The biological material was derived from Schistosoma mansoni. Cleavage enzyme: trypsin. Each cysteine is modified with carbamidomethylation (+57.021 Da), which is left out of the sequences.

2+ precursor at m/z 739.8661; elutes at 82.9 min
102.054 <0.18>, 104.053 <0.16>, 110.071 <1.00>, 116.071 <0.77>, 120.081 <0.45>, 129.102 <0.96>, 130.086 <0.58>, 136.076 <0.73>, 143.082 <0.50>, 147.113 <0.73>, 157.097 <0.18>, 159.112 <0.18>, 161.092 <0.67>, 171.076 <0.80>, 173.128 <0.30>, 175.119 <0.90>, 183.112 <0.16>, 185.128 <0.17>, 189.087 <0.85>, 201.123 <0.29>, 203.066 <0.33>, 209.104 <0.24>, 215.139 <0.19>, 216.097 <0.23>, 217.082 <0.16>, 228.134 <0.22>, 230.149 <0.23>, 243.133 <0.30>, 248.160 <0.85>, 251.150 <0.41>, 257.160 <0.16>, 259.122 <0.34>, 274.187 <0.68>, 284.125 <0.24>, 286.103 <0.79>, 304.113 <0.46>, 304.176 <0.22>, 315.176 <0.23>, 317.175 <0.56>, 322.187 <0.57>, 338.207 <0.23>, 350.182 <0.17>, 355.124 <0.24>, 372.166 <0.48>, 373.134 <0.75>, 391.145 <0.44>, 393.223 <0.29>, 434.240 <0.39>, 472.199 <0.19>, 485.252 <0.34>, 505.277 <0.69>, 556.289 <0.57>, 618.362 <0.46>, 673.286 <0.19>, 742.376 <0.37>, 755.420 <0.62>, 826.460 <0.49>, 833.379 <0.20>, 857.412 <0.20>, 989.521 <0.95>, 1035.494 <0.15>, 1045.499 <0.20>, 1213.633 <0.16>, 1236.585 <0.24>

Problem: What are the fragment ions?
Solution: 110.071 = imm. H, 129.102 = y1-H2O, 130.086 = y1-NH3, 136.076 = imm. Y, 147.113 = y1, 161.092 = a2, 171.076 = b2-H2O, 185.128 = int LA, 189.087 = b2, 203.066 = int DS, 209.104 = int AH, 217.082 = int TD, 230.149 = y2-H2O, 248.160 = y2, 251.150 = int HL, 286.103 = b3-H2O, 304.113 = b3, 322.187 = int AHL, 372.166 = int YAH, 373.134 = b4-H2O, 391.145 = b4, 393.223 = int AHLA, 434.240 = y3, 472.199 = b5-H2O, 485.252 = int YAHL, 505.277 = y4, 618.362 = y5, 755.420 = y6, 826.460 = y7, 989.521 = y8, 1045.499 = b10

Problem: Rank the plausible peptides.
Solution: STDSVYAHLAWTK
Estimated confidence: secure, 99%